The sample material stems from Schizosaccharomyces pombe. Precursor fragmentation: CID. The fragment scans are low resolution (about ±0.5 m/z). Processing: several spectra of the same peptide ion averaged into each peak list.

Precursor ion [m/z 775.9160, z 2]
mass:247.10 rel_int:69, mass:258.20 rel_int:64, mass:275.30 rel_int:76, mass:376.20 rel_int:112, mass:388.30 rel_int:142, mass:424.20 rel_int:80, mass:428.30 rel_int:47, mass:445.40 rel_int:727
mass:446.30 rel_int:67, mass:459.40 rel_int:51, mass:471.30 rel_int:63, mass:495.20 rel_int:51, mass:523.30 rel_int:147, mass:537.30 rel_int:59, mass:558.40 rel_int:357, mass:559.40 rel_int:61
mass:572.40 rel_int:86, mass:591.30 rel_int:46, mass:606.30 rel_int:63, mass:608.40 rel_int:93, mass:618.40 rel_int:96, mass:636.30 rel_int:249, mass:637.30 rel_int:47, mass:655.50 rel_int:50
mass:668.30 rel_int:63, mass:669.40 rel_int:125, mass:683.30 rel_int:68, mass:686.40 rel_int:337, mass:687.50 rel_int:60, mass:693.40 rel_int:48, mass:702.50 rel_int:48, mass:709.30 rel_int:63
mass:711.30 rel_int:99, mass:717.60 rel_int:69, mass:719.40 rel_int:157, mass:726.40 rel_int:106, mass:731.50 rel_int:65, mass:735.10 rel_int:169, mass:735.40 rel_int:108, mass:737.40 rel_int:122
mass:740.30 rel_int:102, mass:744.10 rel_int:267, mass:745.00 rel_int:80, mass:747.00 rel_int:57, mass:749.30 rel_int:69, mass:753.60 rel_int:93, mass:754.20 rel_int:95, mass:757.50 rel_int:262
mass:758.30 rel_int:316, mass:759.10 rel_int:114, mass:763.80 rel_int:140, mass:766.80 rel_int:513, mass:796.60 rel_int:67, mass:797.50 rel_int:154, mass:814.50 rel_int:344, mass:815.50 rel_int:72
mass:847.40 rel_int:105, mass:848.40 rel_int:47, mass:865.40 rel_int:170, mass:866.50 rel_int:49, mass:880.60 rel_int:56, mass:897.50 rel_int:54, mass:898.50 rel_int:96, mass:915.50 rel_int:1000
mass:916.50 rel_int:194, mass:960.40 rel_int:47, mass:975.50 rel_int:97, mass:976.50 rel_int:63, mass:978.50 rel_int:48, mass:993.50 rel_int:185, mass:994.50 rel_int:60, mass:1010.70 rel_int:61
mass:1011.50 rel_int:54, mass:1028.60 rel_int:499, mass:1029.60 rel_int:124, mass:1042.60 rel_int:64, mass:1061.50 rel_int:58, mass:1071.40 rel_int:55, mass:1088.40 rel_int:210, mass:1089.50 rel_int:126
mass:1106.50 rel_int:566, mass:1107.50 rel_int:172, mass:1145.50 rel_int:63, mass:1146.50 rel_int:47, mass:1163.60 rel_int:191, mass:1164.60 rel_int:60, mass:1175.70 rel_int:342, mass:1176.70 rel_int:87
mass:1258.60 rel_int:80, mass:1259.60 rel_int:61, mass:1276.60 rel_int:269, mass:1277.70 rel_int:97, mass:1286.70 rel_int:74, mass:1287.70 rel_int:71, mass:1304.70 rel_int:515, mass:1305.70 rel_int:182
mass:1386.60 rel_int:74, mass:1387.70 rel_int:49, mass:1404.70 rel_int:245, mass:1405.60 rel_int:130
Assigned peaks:
m/z 275.30: y_2
m/z 388.30: y_3
m/z 445.40: y_4
m/z 558.40: y_5
m/z 686.40: y_6
m/z 814.50: y_7
m/z 915.50: y_8
m/z 1028.60: y_9
m/z 1175.70: y_10
m/z 1304.70: y_11
m/z 726.40: y_12²⁺
m/z 247.10: b_2
m/z 376.20: b_3
m/z 523.30: b_4
m/z 636.30: b_5
m/z 737.40: b_6
m/z 865.40: b_7
m/z 993.50: b_8
m/z 1106.50: b_9
m/z 1163.60: b_10
m/z 1276.60: b_11
m/z 1404.70: b_12
m/z 258.20: y_2-NH3
m/z 428.30: y_4-NH3
m/z 669.40: y_6-NH3
m/z 897.50: y_8-H2O
m/z 898.50: y_8-NH3
m/z 1286.70: y_11-H2O
m/z 618.40: b_5-H2O
m/z 719.40: b_6-H2O
m/z 847.40: b_7-H2O
m/z 975.50: b_8-H2O
m/z 1145.50: b_10-H2O
m/z 1258.60: b_11-H2O
m/z 1386.60: b_12-H2O
m/z 495.20: a_4
m/z 608.40: a_5
m/z 709.30: a_6
m/z 766.80: prec-H2O²⁺
m/z 446.30: y_4 M+1
m/z 559.40: y_5 M+1
m/z 637.30: b_5 M+1
m/z 687.50: y_6 M+1
m/z 815.50: y_7 M+1
m/z 866.50: b_7 M+1
m/z 916.50: y_8 M+1
m/z 994.50: b_8 M+1
m/z 1029.60: y_9 M+1
m/z 1107.50: b_9 M+1
m/z 1164.60: b_10 M+1
m/z 1176.70: y_10 M+1
m/z 1277.70: b_11 M+1
m/z 1305.70: y_11 M+1
m/z 1405.60: b_12 M+1
Leading candidate: VM(ox)EFLTQQLGLQK, 0.99
Formula: C69H115N17O21S
Intensity explained: 71%
Backbone bonds with an ion: 12 of 12
Species: Schizosaccharomyces pombe
Stretches of unproven order: none